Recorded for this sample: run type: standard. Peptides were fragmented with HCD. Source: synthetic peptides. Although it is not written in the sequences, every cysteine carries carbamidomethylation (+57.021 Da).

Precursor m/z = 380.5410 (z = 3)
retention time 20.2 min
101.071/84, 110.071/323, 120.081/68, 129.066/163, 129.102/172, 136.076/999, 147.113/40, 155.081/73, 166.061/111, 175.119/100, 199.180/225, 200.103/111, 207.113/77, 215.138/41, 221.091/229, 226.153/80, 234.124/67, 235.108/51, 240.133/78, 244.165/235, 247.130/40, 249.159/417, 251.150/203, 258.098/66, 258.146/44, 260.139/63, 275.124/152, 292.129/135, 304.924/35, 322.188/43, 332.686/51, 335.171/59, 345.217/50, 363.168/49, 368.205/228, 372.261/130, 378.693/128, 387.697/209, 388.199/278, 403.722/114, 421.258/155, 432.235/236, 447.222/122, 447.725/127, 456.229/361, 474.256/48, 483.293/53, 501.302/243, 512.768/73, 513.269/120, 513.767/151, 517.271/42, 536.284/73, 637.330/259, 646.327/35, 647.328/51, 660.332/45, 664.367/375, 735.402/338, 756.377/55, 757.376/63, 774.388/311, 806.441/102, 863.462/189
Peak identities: y_1 +K at 147.113 | y_2 +P at 244.165 | y_3 +K at 372.261 | y_4 +E at 501.302 | y_5 +Y at 664.367 | y_5²⁺ at 332.686 | y_6 +A at 735.402 | y_6²⁺ at 368.205 | y_7 +A at 806.441 | y_7²⁺ at 403.722 | y_8 +G at 863.462 | y_8²⁺ at 432.235 | y_9²⁺ +Y at 513.767 | y_1-H2O at 129.102 | y_2-H2O at 226.153 | y_4-H2O at 483.293 | a_2 at 249.159 | int GA-CO at 101.071 | int GA at 129.066 | int GAA at 200.103 | int AY-CO at 207.113 | int YG at 221.091 | int AY at 235.108 | int EK-H2O at 240.133 | int EK at 258.146 | int YGA at 292.129 | int YGAA at 363.168 | immonium Y at 136.076
Candidate: LYGAAYEKPK
Reliability: very strong
Calculated mass: 1138.6023 Da
Error: -1.0 ppm
Explained intensity: 55%
Order not shown by the fragments: none